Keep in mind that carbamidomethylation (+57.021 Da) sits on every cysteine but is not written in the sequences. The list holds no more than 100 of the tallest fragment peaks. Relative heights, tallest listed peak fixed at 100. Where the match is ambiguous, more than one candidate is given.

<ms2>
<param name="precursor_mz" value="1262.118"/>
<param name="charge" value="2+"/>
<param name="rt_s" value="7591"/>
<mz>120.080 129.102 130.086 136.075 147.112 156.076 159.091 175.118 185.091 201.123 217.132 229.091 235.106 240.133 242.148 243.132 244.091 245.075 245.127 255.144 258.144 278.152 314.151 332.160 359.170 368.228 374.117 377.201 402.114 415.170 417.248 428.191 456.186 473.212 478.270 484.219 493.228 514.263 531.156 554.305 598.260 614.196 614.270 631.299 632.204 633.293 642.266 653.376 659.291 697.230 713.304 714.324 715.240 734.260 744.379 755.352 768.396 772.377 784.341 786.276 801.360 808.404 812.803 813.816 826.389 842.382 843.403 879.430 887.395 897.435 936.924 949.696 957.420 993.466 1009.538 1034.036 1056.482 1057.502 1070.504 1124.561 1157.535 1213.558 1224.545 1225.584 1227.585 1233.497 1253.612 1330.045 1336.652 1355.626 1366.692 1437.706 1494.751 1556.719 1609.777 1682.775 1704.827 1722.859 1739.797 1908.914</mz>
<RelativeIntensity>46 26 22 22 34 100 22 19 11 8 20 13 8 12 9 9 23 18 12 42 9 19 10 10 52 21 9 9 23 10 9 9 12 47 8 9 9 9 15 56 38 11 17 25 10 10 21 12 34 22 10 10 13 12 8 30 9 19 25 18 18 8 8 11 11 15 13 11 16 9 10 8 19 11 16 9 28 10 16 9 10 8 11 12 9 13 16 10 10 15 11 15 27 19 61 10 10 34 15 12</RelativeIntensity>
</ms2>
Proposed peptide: AAPFNNWLDGAIEDLQDVWLVH
Confidence: 0.99
PTMs: none | Elemental formula: C117H167N29O34 | Theoretical neutral mass: 2522.2230 Da | Explained intensity: 47% | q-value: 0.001 | Protein match: Alpha-actinin-3 (Actn3, O88990) | Species: Mus musculus | Specificity: one end was not made by the enzyme
Peak identities: 156.076 [y1], 255.144 [y2], 368.228 [y3], 554.305 [y4], 653.376 [y5], 768.396 [y6], 1009.538 [y8], 1124.561 [y9], 1253.612 [y10], 1366.692 [y11], 1494.751 [y13], 1609.777 [y14], 1722.859 [y15], 1908.914 [y16], 240.133 [b3], 801.360 [b7], 1157.535 [b11], 879.430 [y7-NH3], 1704.827 [y15-H2O], 484.219 [b5-NH3], 598.260 [b6-NH3], 784.341 [b7-NH3], 242.148 [internal-GAI], 244.091 [internal-DGA], 359.170 [internal-PFN], 415.170 [internal-NNW], 473.212 [internal-PFNN], 514.263 [internal-DVWL], 659.291 [internal-PFNNW], 772.377 [internal-PFNNWL], 120.080 [F immonium], 159.091 [W immonium]

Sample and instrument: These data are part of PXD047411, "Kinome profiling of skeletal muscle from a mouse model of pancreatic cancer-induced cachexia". The specimen is from Mus musculus. Sample details: strain: C57BL/6J; material: quadriceps muscle; extract: multiplexed kinase inhibitor bead enrichment. The digesting enzyme was trypsin. Mass spectrometer: Q Exactive HF. Fragmentation method: HCD.